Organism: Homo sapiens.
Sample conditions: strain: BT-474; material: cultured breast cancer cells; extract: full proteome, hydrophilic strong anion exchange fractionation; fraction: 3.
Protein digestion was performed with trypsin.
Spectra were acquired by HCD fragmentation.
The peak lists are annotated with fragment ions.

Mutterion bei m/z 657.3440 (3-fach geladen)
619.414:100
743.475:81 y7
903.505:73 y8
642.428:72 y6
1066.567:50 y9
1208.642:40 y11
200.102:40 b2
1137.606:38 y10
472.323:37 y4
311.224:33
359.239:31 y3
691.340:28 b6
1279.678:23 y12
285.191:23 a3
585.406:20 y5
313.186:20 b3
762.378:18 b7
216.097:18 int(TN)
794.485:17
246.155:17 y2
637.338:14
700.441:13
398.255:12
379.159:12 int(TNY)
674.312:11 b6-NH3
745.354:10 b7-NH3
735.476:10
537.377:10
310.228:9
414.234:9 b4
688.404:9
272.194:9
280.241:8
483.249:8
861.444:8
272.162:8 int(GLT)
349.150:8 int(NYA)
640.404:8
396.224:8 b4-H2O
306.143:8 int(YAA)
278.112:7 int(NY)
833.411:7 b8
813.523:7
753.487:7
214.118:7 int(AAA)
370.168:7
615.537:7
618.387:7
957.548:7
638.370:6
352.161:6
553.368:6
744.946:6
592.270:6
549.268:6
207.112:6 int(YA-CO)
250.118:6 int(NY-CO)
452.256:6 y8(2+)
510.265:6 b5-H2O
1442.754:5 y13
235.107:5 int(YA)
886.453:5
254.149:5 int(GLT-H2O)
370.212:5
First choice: [Carbamyl]-VGLTNYAAAYC[Carbamidomethyl]TGLLLAR
Est. probability: 0.99
Alternatives: none in contention
Formula: C87H140N24O26S | Error: +0.5 ppm | Explained intensity: 68% | Species: Homo sapiens | Neutral mass: 1969.010 Da